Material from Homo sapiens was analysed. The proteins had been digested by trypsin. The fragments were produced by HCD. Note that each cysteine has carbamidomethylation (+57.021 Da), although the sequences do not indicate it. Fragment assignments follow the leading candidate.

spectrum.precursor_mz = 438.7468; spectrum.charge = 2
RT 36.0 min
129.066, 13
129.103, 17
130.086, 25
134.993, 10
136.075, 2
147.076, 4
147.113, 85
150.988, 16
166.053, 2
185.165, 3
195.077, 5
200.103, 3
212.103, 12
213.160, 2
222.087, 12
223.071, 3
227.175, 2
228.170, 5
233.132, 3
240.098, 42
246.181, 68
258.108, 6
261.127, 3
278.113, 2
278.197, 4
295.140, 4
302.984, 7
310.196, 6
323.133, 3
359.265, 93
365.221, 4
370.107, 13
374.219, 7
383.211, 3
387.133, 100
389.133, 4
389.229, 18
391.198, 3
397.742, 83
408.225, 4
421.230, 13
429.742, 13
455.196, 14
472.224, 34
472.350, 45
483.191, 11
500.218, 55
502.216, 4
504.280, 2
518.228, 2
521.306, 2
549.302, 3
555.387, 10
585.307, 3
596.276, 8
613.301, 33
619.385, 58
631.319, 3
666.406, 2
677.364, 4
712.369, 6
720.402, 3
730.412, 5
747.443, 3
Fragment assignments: {"147.113": "y1+ +K", "246.181": "y2+ +V", "359.265": "y3+ +L", "472.350": "y4+ +I", "619.385": "y5+ +M[Oxidation]", "310.196": "y5++", "747.443": "y6+ +Q", "258.108": "b2+ +EQ", "518.228": "b4+ +M[Oxidation]I", "129.103": "y1-H2O+", "130.086": "y1-NH3+", "228.170": "y2-H2O+", "555.387": "y5-CH4SO+", "278.197": "y5-CH4SO++", "730.412": "y6-NH3+", "240.098": "b2-H2O+", "387.133": "b3-H2O+", "500.218": "b4-H2O+", "613.301": "b5-H2O+", "712.369": "b6-H2O+", "429.742": "prec-H2O++", "185.165": "internal-LV-CO", "213.160": "internal-LV", "227.175": "internal-IL", "233.132": "internal-M[Oxidation]I-CO", "261.127": "internal-M[Oxidation]I"}
First choice: EQM[Oxidation]ILVK (confidence 99%)
Theoretical neutral mass: 875.4786 Da
Precursor mass error: +0.5 ppm
Backbone bonds with an ion: 6 of 6
From protein: Conserved oligomeric Golgi complex subunit 7 (COG7, P83436)
Species: Homo sapiens
Order not shown by the fragments: none